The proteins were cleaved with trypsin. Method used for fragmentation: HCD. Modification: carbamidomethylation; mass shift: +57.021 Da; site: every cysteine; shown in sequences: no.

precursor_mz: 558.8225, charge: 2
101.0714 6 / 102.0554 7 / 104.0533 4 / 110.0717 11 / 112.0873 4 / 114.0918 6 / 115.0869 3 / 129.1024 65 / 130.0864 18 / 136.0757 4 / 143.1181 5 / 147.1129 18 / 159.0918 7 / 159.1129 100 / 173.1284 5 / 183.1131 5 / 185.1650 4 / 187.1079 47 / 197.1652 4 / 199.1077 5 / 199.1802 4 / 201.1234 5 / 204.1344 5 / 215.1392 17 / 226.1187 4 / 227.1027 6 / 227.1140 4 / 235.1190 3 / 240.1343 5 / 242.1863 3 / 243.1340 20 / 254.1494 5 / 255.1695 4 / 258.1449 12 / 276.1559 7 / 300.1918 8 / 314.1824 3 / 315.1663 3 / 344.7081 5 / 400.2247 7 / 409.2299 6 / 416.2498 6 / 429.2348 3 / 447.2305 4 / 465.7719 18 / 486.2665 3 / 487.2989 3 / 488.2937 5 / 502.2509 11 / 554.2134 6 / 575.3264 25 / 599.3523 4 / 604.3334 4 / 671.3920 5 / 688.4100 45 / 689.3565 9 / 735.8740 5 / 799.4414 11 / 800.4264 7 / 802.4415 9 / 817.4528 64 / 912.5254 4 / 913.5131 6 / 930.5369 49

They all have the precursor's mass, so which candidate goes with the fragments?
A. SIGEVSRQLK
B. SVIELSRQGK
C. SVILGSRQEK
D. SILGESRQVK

B
Matches (b and y ions) = 4 for A, 14 for B, 8 for C and 2 for D.

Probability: 99%
Peaks accounted for: 101.0714: imm(Q), 102.0554: imm(E), 112.0873: imm(R-NH3), 129.1024: y1-H2O, 130.0864: y1-NH3, 147.1129: y1, 159.1129: a2, 173.1284: int LS-CO, 183.1131: int LS-H2O, 187.1079: b2, 201.1234: int LS, 204.1344: y2, 215.1392: int IE-CO, 243.1340: int IE, 300.1918: b3, 314.1824: y3-H2O, 315.1663: y3-NH3, 344.7081: y6++, 400.2247: y7-H2O++, 409.2299: y7++, 429.2348: b4, 465.7719: y8++, 486.2665: int ELSR, 488.2937: y4, 575.3264: y5, 688.4100: y6, 799.4414: y7-H2O, 800.4264: y7-NH3, 817.4528: y7, 912.5254: y8-H2O, 913.5131: b8, 930.5369: y8